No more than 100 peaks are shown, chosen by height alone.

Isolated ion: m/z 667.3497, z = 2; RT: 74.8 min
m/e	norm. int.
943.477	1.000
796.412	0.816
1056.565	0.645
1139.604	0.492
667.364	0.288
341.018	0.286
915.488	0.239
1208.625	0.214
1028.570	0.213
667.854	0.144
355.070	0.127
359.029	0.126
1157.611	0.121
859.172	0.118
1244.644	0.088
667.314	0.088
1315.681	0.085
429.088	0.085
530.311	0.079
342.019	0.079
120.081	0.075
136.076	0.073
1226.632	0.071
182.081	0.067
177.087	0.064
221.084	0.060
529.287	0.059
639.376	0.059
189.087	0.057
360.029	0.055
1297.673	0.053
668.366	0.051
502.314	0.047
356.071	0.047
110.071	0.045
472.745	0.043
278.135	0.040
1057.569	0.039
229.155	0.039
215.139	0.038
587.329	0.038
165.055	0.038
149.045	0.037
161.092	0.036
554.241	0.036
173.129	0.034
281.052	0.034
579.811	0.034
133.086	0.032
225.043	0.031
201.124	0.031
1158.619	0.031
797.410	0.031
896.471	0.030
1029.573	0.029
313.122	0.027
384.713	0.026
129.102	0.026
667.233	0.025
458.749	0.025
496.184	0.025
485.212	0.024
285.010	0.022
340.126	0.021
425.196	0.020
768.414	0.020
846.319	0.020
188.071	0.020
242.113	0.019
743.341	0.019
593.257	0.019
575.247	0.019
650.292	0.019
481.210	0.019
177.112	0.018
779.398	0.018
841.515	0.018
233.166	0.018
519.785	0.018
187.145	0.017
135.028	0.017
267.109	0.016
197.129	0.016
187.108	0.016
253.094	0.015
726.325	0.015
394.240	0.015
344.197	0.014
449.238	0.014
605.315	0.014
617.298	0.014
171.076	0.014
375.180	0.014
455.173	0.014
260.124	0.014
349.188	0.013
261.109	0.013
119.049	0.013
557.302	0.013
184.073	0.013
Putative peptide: RPYLHEFLTSA
Probability correct: 0.99
Calculated mass: 1332.6826 Da
Mass error: +1.7 ppm
Explained intensity: 58%
Cleavages seen: 6 of 10
Protein: Ubiquitin-like domain-containing CTD phosphatase 1 (UBLCP1, Q8WVY7)
Residues: 163-173
Species: Homo sapiens
Observed mass: 1332.685 Da
Residues whose order the peaks leave open: R1-L4, H5-E6
Labelled peaks: H immonium at 110.071, F immonium at 120.081, Y immonium at 136.076, internal-TS-CO at 161.092, internal-TS-H2O at 171.076, y2 at 177.087, internal-LT-CO at 187.145, internal-TS at 189.087, internal-LT-H2O at 197.129, internal-LT at 215.139, y3-H2O at 260.124, internal-HE at 267.109, y3 at 278.135, internal-FLTS at 449.238, a4 at 502.314, b8-H2O^2+ at 519.785, b4 at 530.311, a6 at 768.414, b6 at 796.412, b6 isotope at 797.410, a7 at 915.488, b7 at 943.477, a8 at 1028.570, a8 isotope at 1029.573, b8 at 1056.565, b8 isotope at 1057.569, b9-H2O at 1139.604, b9 at 1157.611, b9 isotope at 1158.619, b10-H2O at 1226.632, b10 at 1244.644

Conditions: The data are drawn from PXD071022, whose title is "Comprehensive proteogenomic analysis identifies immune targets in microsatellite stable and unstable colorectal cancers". Sample from Homo sapiens. Recorded for this sample: material: primary tumor tissue (colon); clinical group: colorectal adenocarcinoma; extract: HLA class I peptides (W6/32 immunoprecipitation). No enzymatic digestion preceded the measurement of these peptides. What were the spectra measured on? Orbitrap Ascend.